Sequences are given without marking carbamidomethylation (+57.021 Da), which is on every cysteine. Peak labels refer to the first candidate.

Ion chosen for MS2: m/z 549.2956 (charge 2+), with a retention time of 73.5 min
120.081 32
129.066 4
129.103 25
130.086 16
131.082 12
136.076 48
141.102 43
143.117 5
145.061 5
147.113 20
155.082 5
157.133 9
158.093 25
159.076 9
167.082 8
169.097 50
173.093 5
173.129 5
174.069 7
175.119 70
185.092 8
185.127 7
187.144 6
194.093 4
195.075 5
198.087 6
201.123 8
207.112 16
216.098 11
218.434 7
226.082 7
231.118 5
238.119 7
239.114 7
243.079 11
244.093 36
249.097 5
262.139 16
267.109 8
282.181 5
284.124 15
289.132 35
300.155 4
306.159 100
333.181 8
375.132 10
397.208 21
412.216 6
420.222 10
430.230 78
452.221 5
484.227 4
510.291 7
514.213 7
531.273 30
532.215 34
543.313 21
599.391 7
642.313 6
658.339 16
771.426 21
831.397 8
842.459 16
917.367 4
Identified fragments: 129.103 is y1-H2O | 130.086 is y1-NH3 | 131.082 is a2 | 147.113 is y1 | 159.076 is b2 | 238.119 is b3-H2O | 262.139 is y2 | 282.181 is int PAL | 284.124 is int PAD | 300.155 is int ALD | 333.181 is y3 | 397.208 is int PALD | 412.216 is y4-H2O | 430.230 is y4 | 510.291 is int PALDI | 543.313 is y5 | 658.339 is y6 | 771.426 is y7 | 842.459 is y8
Best match: ASPALDIPADK
Posterior probability: 99%
Molecular formula: C48H80N12O17; Monoisotopic mass: 1096.5764 Da; Mass error: +0.2 ppm; Bond coverage: 9 of 10; From protein: malate dehydrogenase (KXV57_001398, A0A229Y405); Protein positions: 191-201; Measured neutral mass: 1096.577 Da; Residues whose order the peaks leave open: A1-S2

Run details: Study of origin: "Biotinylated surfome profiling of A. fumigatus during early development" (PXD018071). Sample from Aspergillus fumigatus CEA10. Surface biotinylation, bead disruption, PBS then SDS extraction, streptavidin enrichment, trypsin/Lys-C digestion, nanoLC Q Exactive HF data-dependent MS2 (Top15), two analytical replicates. enzyme=trypsin. Tandem mass spectra were obtained on Q Exactive HF.